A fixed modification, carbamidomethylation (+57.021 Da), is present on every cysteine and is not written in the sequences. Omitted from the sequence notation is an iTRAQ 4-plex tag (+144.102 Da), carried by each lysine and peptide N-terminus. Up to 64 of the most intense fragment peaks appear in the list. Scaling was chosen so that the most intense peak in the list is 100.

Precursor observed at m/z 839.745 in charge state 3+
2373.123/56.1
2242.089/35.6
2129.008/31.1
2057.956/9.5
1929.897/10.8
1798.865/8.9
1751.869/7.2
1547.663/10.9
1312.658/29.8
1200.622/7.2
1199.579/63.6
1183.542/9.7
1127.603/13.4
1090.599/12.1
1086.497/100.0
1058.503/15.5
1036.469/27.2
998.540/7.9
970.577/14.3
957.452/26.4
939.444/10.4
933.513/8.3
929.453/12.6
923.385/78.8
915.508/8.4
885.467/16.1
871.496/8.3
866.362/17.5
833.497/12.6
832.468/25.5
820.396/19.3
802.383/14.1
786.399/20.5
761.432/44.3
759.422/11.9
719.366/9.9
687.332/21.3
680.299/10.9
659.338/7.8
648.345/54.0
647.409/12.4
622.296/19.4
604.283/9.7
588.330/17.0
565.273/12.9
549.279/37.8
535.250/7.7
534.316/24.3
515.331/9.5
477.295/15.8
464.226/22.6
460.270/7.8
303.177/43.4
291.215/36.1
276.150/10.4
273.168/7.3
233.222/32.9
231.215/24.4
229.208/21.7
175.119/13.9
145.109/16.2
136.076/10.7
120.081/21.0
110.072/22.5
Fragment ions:
* 175.12 = y1 +R
* 303.18 = y2 +Q
* 515.33 = y4 +LV
* 871.50 = y7 +INE
* 970.58 = y8 +V
* 1798.87 = y16
* 1929.90 = y17 +M
* 2057.96 = y18 +Q
* 2129.01 = y19 +A
* 2242.09 = y20 +I
* 276.15 = b1 +M
* 460.27 = b3 +IA
* 588.33 = b4 +Q
* 719.37 = b5 +M
* 939.44 = b7 +YG
* 1547.66 = b13
* 136.08 = Y immonium
* 145.11 = tag ion
Ranking:
1. MIAQMYGASAQNDVINELVQR + a sodium ion in place of a proton (+21.982 Da) (site open) (90%)
Protein match: Trigger factor (tig, Q5F915) | Location: 53-73 | Taxon: Neisseria gonorrhoeae

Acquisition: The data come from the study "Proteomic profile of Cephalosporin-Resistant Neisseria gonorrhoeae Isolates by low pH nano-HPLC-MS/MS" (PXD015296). The sample is from Neisseria gonorrhoeae. Cells grown 20 h on GC agar, lysed in urea/SDS with sonication, reduced, alkylated, acetone-precipitated, trypsin-digested, iTRAQ 4plex labelled and pooled; high-pH RP fractionation into 12 fractions; nano-LC C18 on Q Exactive. Conditions of this sample: material: cells; medium: GC agar; time: 20 h growth; extract: whole-cell lysate, tryptic peptides; itraq channels: reference strain ATCC 49226 (114) and three cephalosporin-resistant clinical isolates (115, 116, 117). enzyme=trypsin. Tandem mass spectra were obtained on Q Exactive.